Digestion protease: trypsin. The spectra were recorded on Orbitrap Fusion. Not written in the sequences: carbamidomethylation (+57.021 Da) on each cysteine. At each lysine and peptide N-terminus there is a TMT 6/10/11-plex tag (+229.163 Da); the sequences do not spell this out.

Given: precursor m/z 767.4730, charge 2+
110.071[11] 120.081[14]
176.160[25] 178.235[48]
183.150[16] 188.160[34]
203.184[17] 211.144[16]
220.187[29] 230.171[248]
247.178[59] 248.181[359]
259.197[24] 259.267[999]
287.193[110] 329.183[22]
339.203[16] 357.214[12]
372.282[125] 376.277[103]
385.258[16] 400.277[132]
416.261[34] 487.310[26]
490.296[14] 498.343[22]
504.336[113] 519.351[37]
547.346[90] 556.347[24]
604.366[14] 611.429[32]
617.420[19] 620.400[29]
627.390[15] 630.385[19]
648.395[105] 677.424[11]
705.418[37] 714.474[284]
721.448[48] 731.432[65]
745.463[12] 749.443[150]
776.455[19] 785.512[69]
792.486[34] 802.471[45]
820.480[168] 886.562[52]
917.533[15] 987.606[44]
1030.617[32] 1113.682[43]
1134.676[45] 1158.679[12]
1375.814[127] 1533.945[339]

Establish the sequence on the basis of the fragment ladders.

The precursor sits at m/z 767.4730 with charge 2+, so the neutral mass is 1532.931 Da.

In the y series, reading runs from the C-terminus and begins at water plus a proton (19.018):
y1 376.277: +357.259 = K(+229.16)
y2 504.336: +128.059 = Q
y3 617.420: +113.084 = L/I
y4 714.474: +97.054 = P
y5 785.512: +71.038 = A
y6 886.562: +101.050 = T
y7 987.606: +101.044 = T
y8 1134.676: +147.070 = F
Taking the last y ion from MH+ leaves 399.26 = possibly A + V, or G + L/I, after taking off the terminal +229.16 (order not shown)

b ions read from the N-terminal end; the starting point is a proton (1.007):
b1 287.193: +286.186 = G with the terminal +229.16
b2 400.277: +113.084 = L/I
b3 547.346: +147.069 = F
b4 648.395: +101.049 = T
b5 749.443: +101.048 = T
b6 820.480: +71.037 = A
b7 917.533: +97.053 = P
b8 1030.617: +113.084 = L/I
b9 1158.679: +128.062 = Q
How far from the last b ion to MH+ minus water? 357.25 = K(+229.16)

The assignment is GIFTTAPIQK, and calculation gives its mass as 1532.933 Da. The ladders do not distinguish L from I.

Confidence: 0.99
Interpreted peaks:
mz,ion
120.081,immonium F
183.150,PI-CO internal
211.144,PI internal
230.171,tag ion
259.197,a1
287.193,b1
339.203,PIQ internal
372.282,a2
376.277,y1
400.277,b2
487.310,y2-NH3
504.336,y2
519.351,a3
547.346,b3
617.420,y3
620.400,a4
630.385,b4-H2O
648.395,b4
714.474,y4
721.448,a5
731.432,b5-H2O
749.443,b5
785.512,y5
792.486,a6
802.471,b6-H2O
820.480,b6
886.562,y6
917.533,b7
987.606,y7
1030.617,b8
1134.676,y8
1158.679,b9
1533.945,p